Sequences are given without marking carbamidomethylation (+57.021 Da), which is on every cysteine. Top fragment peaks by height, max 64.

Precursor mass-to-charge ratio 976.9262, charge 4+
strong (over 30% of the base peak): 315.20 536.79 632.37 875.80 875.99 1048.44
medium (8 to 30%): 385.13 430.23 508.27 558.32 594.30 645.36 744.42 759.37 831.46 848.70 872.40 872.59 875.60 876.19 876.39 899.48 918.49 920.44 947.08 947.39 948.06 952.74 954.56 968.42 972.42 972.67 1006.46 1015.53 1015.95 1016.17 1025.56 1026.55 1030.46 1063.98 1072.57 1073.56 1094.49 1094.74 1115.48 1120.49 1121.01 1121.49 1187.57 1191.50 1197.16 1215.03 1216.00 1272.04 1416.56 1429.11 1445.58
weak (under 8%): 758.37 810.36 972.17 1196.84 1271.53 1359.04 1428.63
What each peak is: y3+ +PAK at 315.20; y4+ +D at 430.23; y5+ +K at 558.32; y6+ +S at 645.36; y7+ +V at 744.42; y8+ +S at 831.46; y9+ +S at 918.49; y10+ +P at 1015.53; y10++ at 508.27; y11+ +G at 1072.57; y11++ at 536.79; y12++ +D at 594.30; y18++ at 920.44; y20++ +GD at 1006.46; y21++ +N(+0.98) at 1063.98; y22++ +N at 1121.01; y24++ +GM at 1215.03; y24+++ at 810.36; y25++ +N at 1272.04; y28++ +PSE at 1428.63; y28+++ at 952.74; b9+ at 947.39; b10+ +T at 1048.44; b26++ at 1359.04; b27++ +D at 1416.56; b35+++ at 1197.16; b4-H2O+ at 385.13; precursor-H2O++++ at 972.17; precursor-NH3++++ at 972.42; precursor-NH3++++ isotope at 972.67
Assignment: DASEASKEETPSENGMNN(+0.98)GDHEVASEDGPSSVSKDPAK isolated at M+1
Estimated probability: 85%
Also possible: none found
Mods: deamidation on N18
Elemental formula: C155H243N45O71S
Theoretical neutral mass: 3902.6508 Da
Precursor neutral mass: 3903.676 Da (M+1 peak)
Residues whose order the peaks leave open: D1-E9, P11-E13, G15-M16, G19-D20, H21-E26, P36-K38

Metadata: Enzyme used for proteolysis: trypsin. Spectra were acquired on Q Exactive.